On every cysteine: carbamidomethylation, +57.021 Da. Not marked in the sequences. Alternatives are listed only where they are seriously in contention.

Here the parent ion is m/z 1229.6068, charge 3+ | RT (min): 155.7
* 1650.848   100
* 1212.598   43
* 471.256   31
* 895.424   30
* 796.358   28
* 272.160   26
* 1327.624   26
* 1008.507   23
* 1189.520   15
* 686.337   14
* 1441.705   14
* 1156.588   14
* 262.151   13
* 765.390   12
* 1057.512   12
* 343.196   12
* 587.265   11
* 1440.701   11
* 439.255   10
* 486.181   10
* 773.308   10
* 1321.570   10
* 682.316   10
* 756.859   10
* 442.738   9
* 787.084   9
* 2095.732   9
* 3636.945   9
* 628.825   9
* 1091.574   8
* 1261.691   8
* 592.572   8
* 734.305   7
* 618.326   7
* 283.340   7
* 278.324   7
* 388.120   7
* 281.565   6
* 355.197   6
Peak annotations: 262.151: y2 +SR, 682.316: y5 +YQE, 796.358: y6 +N, 895.424: y7 +V, 1008.507: y8 +L, 1212.598: y10 +GF, 1327.624: y11 +D, 1440.701: y12 +L, 1650.848: y14 +PL, 272.160: b3 +SAL, 343.196: b4 +A, 471.256: b5 +Q, 1057.512: b10, 1156.588: b11 +V, 439.255: int. PLLD, 587.265: int. PQMMV, 686.337: int. PQMMVV, 1441.705: y12 M+1
Likeliest peptide: SALAQPQMMVVSDTAEMFVPLLDGFLVNYQESR (prob. 90%)
Modified residues: none | Formula: C163H256N40O51S3 | Precursor error: +4.2 ppm | Intensity explained: 70% | Bond coverage: 14 of 32 | From protein: SEC24 homolog D, COPII coat complex component (sec24d, A0A8C4I6M0) | Protein's organism: Dicentrarchus labrax

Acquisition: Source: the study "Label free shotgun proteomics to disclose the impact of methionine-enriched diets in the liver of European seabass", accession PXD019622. Taxonomy: Dicentrarchus labrax. Experimental condition: material: liver; time: 85 days of feeding. The proteins were cleaved with trypsin. Note that the instrument was Q Exactive.